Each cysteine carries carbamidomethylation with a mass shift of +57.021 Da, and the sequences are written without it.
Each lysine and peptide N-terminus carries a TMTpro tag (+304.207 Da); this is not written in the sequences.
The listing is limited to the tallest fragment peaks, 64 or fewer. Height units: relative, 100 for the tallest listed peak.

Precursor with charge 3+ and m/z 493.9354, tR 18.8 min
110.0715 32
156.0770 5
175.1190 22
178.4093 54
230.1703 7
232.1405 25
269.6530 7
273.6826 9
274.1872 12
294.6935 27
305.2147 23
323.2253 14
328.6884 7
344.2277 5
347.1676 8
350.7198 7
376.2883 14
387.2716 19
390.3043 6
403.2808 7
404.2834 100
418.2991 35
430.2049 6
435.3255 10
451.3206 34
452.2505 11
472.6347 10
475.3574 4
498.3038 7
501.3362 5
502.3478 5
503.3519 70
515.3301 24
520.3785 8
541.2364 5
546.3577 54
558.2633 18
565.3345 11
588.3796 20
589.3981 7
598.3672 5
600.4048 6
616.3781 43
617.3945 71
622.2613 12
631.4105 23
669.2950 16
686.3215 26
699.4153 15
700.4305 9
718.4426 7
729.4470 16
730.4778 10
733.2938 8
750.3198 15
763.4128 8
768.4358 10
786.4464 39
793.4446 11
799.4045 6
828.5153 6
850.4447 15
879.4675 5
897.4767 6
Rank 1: LQALQQM[+15.9949]DGR
Confidence in the match: 0.99
Calculated monoisotopic mass: 1478.7836 Da
Precursor error: +0.5 ppm
Cleavages seen: 8 of 9
Taxon: Homo sapiens
Residues whose order the peaks leave open: Q6-M7
Peak identities: 175.12 is y1+, 232.14 is y2+, 347.17 is y3+, 622.26 is y5+, 750.32 is y6+, 418.30 is b1+, 546.36 is b2+, 617.39 is b3+, 730.48 is b4+, 430.20 is y4-CH4SO+, 558.26 is y5-CH4SO+, 686.32 is y6-CH4SO+, 733.29 is y6-NH3+, 799.40 is y7-CH4SO+, 390.30 is a1+, 589.40 is a3+, 305.21 is whole tag

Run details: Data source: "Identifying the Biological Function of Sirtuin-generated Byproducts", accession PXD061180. This sample is of Homo sapiens origin. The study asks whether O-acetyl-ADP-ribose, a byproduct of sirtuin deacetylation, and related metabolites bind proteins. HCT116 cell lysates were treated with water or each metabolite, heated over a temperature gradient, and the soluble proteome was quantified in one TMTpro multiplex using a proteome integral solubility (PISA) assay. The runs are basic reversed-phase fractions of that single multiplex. Conditions of this sample: strain: HCT116; material: cell lysate; extract: soluble fraction after 48-58 °C heat gradient; multiplexed treatments: water control, O-acetyl-ADP-ribose, ADP-ribose, nicotinamide, NAD, AMP (1 mM each). The digesting enzyme was trypsin. Instrument: Orbitrap Fusion Lumos; fragmentation: HCD.